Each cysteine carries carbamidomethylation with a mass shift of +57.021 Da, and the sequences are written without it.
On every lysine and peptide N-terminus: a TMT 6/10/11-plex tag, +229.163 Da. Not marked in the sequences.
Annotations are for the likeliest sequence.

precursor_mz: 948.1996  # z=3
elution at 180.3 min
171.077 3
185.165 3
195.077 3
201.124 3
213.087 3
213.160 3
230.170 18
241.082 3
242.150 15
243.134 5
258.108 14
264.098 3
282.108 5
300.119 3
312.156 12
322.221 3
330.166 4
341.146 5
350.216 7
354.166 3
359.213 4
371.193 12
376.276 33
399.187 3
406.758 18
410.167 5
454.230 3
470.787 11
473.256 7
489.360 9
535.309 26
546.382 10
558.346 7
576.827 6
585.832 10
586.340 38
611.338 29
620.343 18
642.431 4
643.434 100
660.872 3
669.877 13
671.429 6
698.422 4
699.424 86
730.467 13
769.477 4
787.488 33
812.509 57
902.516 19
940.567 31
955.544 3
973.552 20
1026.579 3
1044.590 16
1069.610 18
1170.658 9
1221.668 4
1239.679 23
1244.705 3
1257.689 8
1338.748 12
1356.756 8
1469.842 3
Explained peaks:
- 376.276: y1 +K
- 489.360: y2 +L
- 546.382: y3 +G
- 643.434: y4 +P
- 322.221: y4++
- 730.467: y5 +S
- 787.488: y6 +G
- 902.516: y7 +D
- 973.552: y8 +A
- 1044.590: y9 +A
- 1244.705: y11 +SL
- 359.213: b1 +E
- 473.256: b2 +N
- 586.340: b3 +L
- 699.424: b4 +I
- 812.509: b5 +L
- 940.567: b6 +Q
- 1069.610: b7 +E
- 1170.658: b8 +T
- 1257.689: b9 +S
- 1356.756: b10 +V
- 1469.842: b11 +I
- 769.477: y6-H2O
- 955.544: y8-H2O
- 1026.579: y9-H2O
- 1239.679: b9-H2O
- 1338.748: b10-H2O
- 558.346: a3
- 671.429: a4
- 185.165: VI-CO internal
- 201.124: SL internal
- 213.160: VI internal
- 242.150: LQ internal
- 243.134: IE internal
- 258.108: QE internal
- 312.156: IES-H2O internal
- 330.166: IES internal
- 371.193: LQE internal
- 230.170: whole tag
Matches: {"ENLILQETSVIESLAADGSPGLK": "very strong"}
Monoisotopic mass: 2841.5741 Da; Precursor mass error: +1.0 ppm; Bond coverage: 21 of 22; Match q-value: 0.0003; Source protein: Nonsense-mediated mRNA decay factor SMG7 (SMG7, Q92540); Stretches of unproven order: S13-L14

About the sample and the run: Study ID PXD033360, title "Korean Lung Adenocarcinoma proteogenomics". The biological source of the sample is Homo sapiens. The sample: material: lung tissue; clinical group: never-smoker lung adenocarcinoma without EGFR or ALK alteration; extract: tryptic peptides, high-pH reversed-phase fraction, global proteome; fraction: 12. The digestion used trypsin. The instrument was Q Exactive, and the fragmentation method was HCD.